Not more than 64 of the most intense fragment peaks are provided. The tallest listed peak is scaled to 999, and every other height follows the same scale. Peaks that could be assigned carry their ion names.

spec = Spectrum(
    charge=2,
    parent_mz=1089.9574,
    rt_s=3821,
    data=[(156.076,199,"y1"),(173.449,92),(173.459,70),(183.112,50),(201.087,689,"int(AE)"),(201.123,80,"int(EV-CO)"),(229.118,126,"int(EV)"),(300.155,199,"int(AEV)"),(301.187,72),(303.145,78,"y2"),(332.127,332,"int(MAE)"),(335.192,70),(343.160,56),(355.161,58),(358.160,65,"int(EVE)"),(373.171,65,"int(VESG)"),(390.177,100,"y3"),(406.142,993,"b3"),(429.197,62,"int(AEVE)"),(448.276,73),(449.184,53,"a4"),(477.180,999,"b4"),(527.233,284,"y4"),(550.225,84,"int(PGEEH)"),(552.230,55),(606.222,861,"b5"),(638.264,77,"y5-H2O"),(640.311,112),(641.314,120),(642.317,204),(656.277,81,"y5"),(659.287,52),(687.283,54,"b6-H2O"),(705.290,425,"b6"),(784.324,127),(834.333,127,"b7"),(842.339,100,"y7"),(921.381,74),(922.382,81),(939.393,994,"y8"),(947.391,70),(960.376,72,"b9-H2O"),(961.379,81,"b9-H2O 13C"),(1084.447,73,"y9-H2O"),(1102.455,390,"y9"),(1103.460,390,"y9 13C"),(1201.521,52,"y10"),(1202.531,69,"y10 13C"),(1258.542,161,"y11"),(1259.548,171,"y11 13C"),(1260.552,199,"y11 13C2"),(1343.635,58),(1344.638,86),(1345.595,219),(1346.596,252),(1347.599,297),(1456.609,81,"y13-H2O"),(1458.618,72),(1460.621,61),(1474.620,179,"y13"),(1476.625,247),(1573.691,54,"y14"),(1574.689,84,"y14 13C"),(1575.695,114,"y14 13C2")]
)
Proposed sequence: (-17.03)-QYMAEVESGVYPGEEHSFH
Est. probability: 0.99
Could also be: -
Share of listed intensity explained: 77%
Cleavages seen: 15 of 18
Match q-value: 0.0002
Order not shown by the fragments: Q1-M3, G13-E14

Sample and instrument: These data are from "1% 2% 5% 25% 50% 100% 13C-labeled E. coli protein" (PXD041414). Taxonomy: Escherichia coli. Sample details: material: cells; medium: M9 minimal medium with glucose; extract: TCA-acetone protein extract, FASP tryptic digest; treatment: 13C-glucose labelling; dose: 5% 13C atom abundance. Protease: trypsin. Fragmentation by HCD; spectra measured on Orbitrap Fusion.